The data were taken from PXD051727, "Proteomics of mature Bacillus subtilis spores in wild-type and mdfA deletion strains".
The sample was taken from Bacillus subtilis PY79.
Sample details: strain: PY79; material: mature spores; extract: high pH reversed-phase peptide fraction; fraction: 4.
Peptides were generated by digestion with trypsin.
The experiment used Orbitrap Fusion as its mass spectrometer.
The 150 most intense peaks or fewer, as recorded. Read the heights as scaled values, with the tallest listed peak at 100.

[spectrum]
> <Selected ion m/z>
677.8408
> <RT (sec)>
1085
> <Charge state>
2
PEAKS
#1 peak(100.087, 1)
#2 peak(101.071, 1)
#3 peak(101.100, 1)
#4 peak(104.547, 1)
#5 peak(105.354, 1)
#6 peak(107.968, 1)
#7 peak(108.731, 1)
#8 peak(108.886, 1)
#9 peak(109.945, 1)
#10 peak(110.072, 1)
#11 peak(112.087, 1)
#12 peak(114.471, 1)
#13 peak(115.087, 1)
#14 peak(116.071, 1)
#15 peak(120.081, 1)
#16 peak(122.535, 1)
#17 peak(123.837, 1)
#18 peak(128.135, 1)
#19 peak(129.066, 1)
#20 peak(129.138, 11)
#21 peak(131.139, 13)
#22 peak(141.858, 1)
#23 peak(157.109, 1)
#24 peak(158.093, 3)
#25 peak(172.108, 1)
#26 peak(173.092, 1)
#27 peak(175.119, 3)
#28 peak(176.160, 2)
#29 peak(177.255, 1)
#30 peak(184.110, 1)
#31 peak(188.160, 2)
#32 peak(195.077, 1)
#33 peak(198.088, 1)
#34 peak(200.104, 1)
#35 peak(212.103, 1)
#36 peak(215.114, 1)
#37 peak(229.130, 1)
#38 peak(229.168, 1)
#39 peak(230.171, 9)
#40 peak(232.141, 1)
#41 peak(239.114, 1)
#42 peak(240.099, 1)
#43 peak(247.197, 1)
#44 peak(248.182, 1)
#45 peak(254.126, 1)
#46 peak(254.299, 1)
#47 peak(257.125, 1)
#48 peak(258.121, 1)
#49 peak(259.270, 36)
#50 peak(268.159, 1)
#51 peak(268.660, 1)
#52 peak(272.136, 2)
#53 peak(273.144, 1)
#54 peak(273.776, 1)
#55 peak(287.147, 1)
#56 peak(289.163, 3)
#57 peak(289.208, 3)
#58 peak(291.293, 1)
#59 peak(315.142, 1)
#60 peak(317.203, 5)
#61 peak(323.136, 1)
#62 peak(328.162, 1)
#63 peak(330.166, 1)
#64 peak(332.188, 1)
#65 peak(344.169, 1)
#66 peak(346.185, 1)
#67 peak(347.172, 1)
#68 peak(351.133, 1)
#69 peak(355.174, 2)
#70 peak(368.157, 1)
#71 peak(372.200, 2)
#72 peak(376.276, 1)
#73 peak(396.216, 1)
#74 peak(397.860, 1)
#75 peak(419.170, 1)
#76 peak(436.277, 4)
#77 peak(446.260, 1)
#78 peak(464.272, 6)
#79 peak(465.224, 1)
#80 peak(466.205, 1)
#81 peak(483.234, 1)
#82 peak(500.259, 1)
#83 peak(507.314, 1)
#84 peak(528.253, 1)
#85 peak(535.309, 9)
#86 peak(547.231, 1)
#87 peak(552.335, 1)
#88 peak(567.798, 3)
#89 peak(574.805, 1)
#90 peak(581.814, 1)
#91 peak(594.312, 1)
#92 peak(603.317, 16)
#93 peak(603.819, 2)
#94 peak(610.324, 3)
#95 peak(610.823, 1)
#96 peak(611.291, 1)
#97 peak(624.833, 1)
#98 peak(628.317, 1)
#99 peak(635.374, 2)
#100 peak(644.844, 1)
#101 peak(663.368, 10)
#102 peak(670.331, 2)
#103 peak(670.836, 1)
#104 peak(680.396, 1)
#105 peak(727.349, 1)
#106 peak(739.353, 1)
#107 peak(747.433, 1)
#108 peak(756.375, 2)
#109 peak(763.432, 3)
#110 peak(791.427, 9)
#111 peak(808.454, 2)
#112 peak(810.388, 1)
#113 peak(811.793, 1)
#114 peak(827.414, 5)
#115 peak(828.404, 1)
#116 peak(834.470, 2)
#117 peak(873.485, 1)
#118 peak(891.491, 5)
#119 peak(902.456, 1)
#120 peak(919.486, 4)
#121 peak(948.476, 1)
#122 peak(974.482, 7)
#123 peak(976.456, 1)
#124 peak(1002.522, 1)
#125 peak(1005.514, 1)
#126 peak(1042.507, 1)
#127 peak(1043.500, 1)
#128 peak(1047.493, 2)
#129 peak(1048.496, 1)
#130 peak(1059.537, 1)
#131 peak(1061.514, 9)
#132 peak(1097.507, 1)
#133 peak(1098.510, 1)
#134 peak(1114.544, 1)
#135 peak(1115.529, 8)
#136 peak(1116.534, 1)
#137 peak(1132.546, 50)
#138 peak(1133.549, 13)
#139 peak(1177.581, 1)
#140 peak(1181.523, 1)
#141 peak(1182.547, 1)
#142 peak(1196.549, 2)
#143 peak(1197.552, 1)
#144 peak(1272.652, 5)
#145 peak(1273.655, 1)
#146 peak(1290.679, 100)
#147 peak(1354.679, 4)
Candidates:
* (+229.16)-SFAQQQM(+15.99)GGR [99%]
Elemental formula: C53[13C]4H92N17[15N]O18S
Protein: Small, acid-soluble spore protein B (sspB, P04832)
Residues: 56-65
Species: Bacillus subtilis
Neutral mass: 1353.667 Da
Termini: one end was not made by the enzyme
Stretches of unproven order: none
Interpreted peaks:
175.119: y1
232.141: y2
289.163: y3
317.203: b1
464.272: b2
535.309: b3
663.368: b4
791.427: b5
919.486: b6
157.109: y1-18
158.093: y1-17
215.114: y2-17
272.136: y3-17
372.200: y4-64
419.170: y4-17
500.259: y5-64
547.231: y5-17
628.317: y6-64
756.375: y7-64
827.414: y8-64
974.482: y9-64
446.260: b2-18
902.456: b6-17
1002.522: b7-64
289.208: a1
436.277: a2
507.314: a3
635.374: a4
763.432: a5
891.491: a6
1354.679: parent
101.071: imm. Q
112.087: imm. R-17
120.081: imm. F
230.171: cleaved tag
128.135: reporter ion
129.138: reporter ion
131.139: reporter ion